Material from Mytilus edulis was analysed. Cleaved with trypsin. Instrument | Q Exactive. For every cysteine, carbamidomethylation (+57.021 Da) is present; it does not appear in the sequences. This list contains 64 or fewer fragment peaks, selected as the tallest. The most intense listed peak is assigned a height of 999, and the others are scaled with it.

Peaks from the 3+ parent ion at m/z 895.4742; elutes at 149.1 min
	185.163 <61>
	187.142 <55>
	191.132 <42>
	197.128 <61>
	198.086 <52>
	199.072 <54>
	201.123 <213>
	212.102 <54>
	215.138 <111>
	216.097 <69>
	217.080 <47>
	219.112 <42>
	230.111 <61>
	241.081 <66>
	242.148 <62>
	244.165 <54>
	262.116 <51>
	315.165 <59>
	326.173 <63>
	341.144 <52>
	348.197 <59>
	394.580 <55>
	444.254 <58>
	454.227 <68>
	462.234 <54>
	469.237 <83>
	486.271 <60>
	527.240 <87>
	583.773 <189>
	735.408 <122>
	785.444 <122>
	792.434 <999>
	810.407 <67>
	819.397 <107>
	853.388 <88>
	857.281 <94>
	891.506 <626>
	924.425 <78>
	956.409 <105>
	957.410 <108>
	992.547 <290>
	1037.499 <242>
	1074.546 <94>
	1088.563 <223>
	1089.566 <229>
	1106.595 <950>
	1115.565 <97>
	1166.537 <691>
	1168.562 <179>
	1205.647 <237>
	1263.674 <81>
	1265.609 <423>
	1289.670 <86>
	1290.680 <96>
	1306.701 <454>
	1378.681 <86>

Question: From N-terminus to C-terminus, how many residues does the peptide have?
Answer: It has 24 residues.

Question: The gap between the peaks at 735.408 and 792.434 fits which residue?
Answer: Measured gap 57.026 versus residue mass 57.021: a match to glycine (G).

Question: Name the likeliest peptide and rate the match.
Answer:
  LPHNLEDFAEVITVNTVGSFNVIR [0.99]

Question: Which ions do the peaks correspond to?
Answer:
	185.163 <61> [none]
	187.142 <55> [int IT-CO]
	191.132 <42> [none]
	197.128 <61> [int IT-H2O]
	198.086 <52> [int NT-H2O]
	199.072 <54> [none]
	201.123 <213> [int TV]
	212.102 <54> [none]
	215.138 <111> [int IT]
	216.097 <69> [int NT]
	217.080 <47> [none]
	219.112 <42> [int FA]
	230.111 <61> [none]
	241.081 <66> [none]
	242.148 <62> [none]
	244.165 <54> [none]
	262.116 <51> [int FN]
	315.165 <59> [int TVN]
	326.173 <63> [none]
	341.144 <52> [none]
	348.197 <59> [b(3)]
	394.580 <55> [none]
	444.254 <58> [none]
	454.227 <68> [none]
	462.234 <54> [b(4)]
	469.237 <83> [none]
	486.271 <60> [none]
	527.240 <87> [none]
	583.773 <189> [b(10)^2+]
	735.408 <122> [y(6)]
	785.444 <122> [none]
	792.434 <999> [y(7)]
	810.407 <67> [none]
	819.397 <107> [b(7)]
	853.388 <88> [none]
	857.281 <94> [none]
	891.506 <626> [y(8)]
	924.425 <78> [none]
	956.409 <105> [none]
	957.410 <108> [none]
	992.547 <290> [y(9)]
	1037.499 <242> [b(9)]
	1074.546 <94> [none]
	1088.563 <223> [y(10)-H2O]
	1089.566 <229> [y(10)-NH3]
	1106.595 <950> [y(10)]
	1115.565 <97> [none]
	1166.537 <691> [b(10)]
	1168.562 <179> [none]
	1205.647 <237> [y(11)]
	1263.674 <81> [none]
	1265.609 <423> [b(11)]
	1289.670 <86> [y(12)-NH3]
	1290.680 <96> [y(12)-NH3 isotope]
	1306.701 <454> [y(12)]
	1378.681 <86> [b(12)]

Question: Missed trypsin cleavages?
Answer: Zero missed sites.

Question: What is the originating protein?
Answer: 3-hydroxyacyl-CoA dehydrogenase type-2 (MEDL_30138, A0A8S3SHT2), residues 105 to 128.

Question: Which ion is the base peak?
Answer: The peak at m/z 792.434 is assigned to y(7), which represents the last 7 residues (GSFNVIR), charge 1+.